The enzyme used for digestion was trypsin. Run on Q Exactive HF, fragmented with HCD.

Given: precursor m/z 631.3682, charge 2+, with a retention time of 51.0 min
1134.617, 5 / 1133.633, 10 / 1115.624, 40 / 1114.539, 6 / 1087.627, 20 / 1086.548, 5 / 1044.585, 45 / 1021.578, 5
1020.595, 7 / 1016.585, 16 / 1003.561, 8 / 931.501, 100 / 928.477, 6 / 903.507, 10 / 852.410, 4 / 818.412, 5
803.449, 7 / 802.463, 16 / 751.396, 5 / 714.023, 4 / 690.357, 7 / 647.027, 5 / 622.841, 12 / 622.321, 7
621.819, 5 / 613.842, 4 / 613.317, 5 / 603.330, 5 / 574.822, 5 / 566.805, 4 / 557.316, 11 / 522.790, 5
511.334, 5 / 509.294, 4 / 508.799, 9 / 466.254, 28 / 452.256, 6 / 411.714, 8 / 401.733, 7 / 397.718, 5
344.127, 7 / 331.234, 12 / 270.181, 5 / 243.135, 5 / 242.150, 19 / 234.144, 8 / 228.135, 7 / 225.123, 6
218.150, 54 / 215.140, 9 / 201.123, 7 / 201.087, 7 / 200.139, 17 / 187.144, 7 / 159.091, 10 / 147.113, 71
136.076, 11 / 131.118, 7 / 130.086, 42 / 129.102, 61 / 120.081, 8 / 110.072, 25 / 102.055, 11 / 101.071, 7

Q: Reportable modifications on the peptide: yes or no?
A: No, nothing to report.

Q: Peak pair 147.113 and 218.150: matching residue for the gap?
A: For a gap of 71.037, the match is alanine (A), with residue mass 71.037.

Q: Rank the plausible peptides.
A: LQLRYQEIAK 0.99

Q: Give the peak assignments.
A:
  101.071 imm(Q)
  102.055 imm(E)
  129.102 y1-H2O
  130.086 y1-NH3
  136.076 imm(Y)
  147.113 y1
  200.139 y2-H2O
  201.123 y2-NH3
  215.140 internal EI-CO
  218.150 y2
  225.123 b2-NH3
  242.150 b2
  243.135 internal EI
  331.234 y3
  401.733 b6^2
  466.254 b7^2
  511.334 b4
  574.822 y9^2
  751.396 y6
  802.463 b6
  903.507 a7
  931.501 b7
  1003.561 y8-NH3
  1016.585 a8
  1044.585 b8
  1087.627 a9
  1115.624 b9

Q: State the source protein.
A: NADH dehydrogenase [ubiquinone] 1 alpha subcomplex subunit 7 (Ndufa7, Q9Z1P6), residues 24 to 33.